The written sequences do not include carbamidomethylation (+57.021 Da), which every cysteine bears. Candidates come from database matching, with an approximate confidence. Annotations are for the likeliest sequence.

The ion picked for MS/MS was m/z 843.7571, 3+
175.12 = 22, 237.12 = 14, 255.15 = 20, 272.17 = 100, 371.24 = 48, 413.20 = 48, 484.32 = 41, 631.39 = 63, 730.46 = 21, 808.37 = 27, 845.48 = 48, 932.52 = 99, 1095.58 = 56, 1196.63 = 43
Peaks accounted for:
175.12 → y1 +R
272.17 → y2 +P
371.24 → y3 +V
484.32 → y4 +L
631.39 → y5 +F
730.46 → y6 +V
845.48 → y7 +D
932.52 → y8 +S
1095.58 → y9 +Y
1196.63 → y10 +T
808.37 → b7
255.15 → y2-NH3
413.20 → internal PTVD
Best candidate: MKFSGEQPTVDLTYSDVFLVPR
How sure: 90%
PTMs: none; Share of listed intensity explained: 98%; Bond coverage: 11 of 21; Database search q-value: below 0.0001

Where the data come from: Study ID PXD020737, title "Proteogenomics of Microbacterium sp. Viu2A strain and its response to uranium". Species: Microbacterium sp. Conditions of this sample: strain: Viu2A. The enzyme used for digestion was trypsin. Which instrument? Q Exactive HF.